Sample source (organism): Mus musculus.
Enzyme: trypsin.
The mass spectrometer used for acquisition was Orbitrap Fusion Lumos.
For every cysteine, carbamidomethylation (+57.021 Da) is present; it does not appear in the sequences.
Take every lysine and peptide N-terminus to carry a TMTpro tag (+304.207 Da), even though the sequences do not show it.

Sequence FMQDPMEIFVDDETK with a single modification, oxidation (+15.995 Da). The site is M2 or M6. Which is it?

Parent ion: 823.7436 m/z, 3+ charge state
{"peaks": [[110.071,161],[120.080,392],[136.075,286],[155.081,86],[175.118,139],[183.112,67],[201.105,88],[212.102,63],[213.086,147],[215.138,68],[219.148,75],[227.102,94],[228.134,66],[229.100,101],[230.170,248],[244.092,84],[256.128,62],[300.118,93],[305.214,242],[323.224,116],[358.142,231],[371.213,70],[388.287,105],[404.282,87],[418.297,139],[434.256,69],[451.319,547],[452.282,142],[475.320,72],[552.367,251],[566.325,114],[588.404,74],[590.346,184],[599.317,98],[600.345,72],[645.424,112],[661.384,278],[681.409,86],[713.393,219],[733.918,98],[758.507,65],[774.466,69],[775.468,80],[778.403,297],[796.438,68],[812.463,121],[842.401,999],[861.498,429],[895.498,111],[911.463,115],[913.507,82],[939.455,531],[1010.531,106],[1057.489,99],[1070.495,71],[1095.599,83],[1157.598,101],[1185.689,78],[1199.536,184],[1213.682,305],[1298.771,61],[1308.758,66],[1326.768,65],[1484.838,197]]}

b2+ at 599.317, b4+ at 842.401 and b5+ at 939.455 will fit M2 but will not fit M6. FM[Oxidation]QDPMEIFVDDETK, modified at M2.

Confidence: 0.99
Peak annotations: 451.319 [y1+ +K]; 552.367 [y2+ +T]; 681.409 [y3+ +E]; 796.438 [y4+ +D]; 911.463 [y5+ +D]; 1010.531 [y6+ +V]; 1157.598 [y7+ +F]; 452.282 [b1+ +F]; 599.317 [b2+ +M[Oxidation]]; 842.401 [b4+ +QD]; 939.455 [b5+ +P]; 1070.495 [b6+ +M]; 1199.536 [b7+ +E]; 778.403 [b4-CH4SO+]; 358.142 [int PME]; 120.080 [immonium F]; 305.214 [tag ion]